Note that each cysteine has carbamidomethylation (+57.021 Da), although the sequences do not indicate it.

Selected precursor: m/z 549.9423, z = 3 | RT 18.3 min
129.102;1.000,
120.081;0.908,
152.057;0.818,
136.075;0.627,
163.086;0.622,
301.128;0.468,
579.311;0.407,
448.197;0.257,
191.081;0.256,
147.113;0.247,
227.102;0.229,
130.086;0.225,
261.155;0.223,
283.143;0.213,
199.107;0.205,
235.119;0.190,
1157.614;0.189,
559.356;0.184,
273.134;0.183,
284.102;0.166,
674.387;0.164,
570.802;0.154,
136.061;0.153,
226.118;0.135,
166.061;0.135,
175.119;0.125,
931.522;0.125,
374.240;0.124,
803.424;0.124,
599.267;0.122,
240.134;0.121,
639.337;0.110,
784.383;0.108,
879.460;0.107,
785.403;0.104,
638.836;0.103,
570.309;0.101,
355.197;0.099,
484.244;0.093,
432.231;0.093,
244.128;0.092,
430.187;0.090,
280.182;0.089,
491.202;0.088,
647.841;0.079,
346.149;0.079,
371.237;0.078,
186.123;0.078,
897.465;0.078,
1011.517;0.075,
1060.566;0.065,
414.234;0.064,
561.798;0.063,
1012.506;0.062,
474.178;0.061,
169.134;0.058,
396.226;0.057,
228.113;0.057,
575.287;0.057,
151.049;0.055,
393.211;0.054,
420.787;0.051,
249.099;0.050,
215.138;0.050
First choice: [Carbamyl]-FYHPEKEDGKLNK
Confidence in the match: very high
Chemical formula: C74H110N20O23
Theoretical neutral mass: 1646.8053 Da
Explained intensity: 69%
From protein: Complement C3 (C3, P01024)
Position in protein: 1492-1504
Precursor neutral mass: 1646.805 Da
Order not shown by the fragments: G9-K10
Annotated peaks: 120.081 = F immonium, 129.102 = y1-H2O, 130.086 = y1-NH3, 136.075 = Y immonium, 147.113 = y1, 163.086 = a1, 186.123 = internal-GK, 191.081 = b1, 199.107 = internal-PE-CO, 227.102 = internal-PE, 235.119 = internal-HP, 244.128 = y2-NH3, 261.155 = y2, 273.134 = internal-YH-CO, 280.182 = y5^2, 301.128 = internal-YH, 355.197 = internal-PEK, 374.240 = y3, 393.211 = y7-H2O^2, 414.234 = internal-DGKL, 432.231 = y11^3, 491.202 = b3, 559.356 = y5, 570.309 = y10-H2O^2, 570.802 = y10-NH3^2, 579.311 = y10^2, 599.267 = internal-PEKED, 638.836 = y11-H2O^2, 639.337 = y11-H2O^2 13C, 647.841 = y11^2, 674.387 = y6, 803.424 = y7, 931.522 = y8, 1060.566 = y9, 1157.614 = y10

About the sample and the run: The specimen is from Homo sapiens. Sample details: material: lung tissue; clinical group: lung squamous cell carcinoma tumor; method: label-free LC-MS/MS, Q Exactive, basic reversed-phase fractionation; fraction: bRPLC fraction 05. Proteins were digested with trypsin. Precursor fragmentation: HCD.